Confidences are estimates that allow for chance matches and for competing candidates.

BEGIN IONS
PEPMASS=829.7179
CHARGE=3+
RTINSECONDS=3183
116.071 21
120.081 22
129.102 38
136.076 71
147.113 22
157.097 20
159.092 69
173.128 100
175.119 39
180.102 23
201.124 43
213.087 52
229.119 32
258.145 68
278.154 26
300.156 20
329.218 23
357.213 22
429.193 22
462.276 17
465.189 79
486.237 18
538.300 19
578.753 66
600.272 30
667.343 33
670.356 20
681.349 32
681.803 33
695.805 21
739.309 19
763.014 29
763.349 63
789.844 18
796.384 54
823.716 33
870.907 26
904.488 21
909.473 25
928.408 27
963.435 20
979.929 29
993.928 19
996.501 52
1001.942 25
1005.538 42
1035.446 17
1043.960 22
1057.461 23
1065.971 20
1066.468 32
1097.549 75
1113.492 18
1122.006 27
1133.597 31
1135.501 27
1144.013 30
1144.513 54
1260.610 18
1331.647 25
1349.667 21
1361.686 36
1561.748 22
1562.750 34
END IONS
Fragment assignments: 120.081 -> immonium F, 136.076 -> immonium Y, 173.128 -> a_2, 175.119 -> y_1, 201.124 -> b_2, 258.145 -> b_3, 329.218 -> a_4, 357.213 -> b_4, 538.300 -> y_4, 667.343 -> y_5, 763.014 -> y_20+++, 763.349 -> y_20+++ 13C, 796.384 -> y_6, 823.716 -> p-H2O+++, 909.473 -> y_7, 928.408 -> y_16++, 996.501 -> y_8, 1001.942 -> y_17++, 1057.461 -> y_18-NH3++, 1065.971 -> y_18++, 1066.468 -> y_18++ 13C, 1097.549 -> y_9, 1135.501 -> y_20-NH3++, 1144.013 -> y_20++, 1144.513 -> y_20++ 13C, 1260.610 -> y_10, 1331.647 -> y_11
Rank 1: SLGVQFGSDLNAYTSIEETVYR and a calcium ion in place of two protons (+37.947 Da), position not fixed by the fragments
ID confidence: 0.90
Precursor neutral mass: 2486.132 Da

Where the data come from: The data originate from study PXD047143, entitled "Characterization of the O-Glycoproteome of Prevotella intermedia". This one is from Prevotella intermedia ATCC 25611 = DSM 20706. The sample: strain: ATCC 25611. Proteins were subjected to digestion with trypsin. Spectrometer: Orbitrap Fusion Lumos.